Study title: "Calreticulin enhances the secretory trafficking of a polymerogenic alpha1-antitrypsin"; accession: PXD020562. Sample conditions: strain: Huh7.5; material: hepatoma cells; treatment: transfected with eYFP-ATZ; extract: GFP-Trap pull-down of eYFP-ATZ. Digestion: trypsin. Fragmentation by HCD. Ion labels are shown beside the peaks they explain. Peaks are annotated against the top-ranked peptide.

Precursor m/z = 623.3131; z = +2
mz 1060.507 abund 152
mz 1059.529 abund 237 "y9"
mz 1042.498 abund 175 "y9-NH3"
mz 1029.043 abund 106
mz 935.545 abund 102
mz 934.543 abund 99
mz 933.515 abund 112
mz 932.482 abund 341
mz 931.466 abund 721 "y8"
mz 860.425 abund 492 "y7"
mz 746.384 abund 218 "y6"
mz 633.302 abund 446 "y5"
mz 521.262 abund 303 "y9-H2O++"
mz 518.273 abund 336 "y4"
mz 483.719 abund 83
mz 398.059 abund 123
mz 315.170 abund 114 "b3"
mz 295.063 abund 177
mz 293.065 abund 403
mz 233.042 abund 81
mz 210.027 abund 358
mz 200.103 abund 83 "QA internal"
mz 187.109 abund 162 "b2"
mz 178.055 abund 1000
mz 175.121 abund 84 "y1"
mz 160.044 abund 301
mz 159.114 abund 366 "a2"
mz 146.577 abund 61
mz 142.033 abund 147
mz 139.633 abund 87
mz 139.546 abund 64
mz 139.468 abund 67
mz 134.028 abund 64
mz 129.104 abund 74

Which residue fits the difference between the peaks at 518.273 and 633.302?
Difference 115.029, in line with aspartate (D) (residue mass 115.027).

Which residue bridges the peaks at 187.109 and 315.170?
The gap amounts to 128.061; the matching residue is glutamine (Q) at residue mass 128.059.

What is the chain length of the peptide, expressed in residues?
Its length is 11 residues.

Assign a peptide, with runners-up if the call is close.
* SVQANLDQSQR (0.99)

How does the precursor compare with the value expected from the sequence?
A theoretical m/z of 623.3127 puts the error at +0.6 ppm.

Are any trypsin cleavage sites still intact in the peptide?
Zero.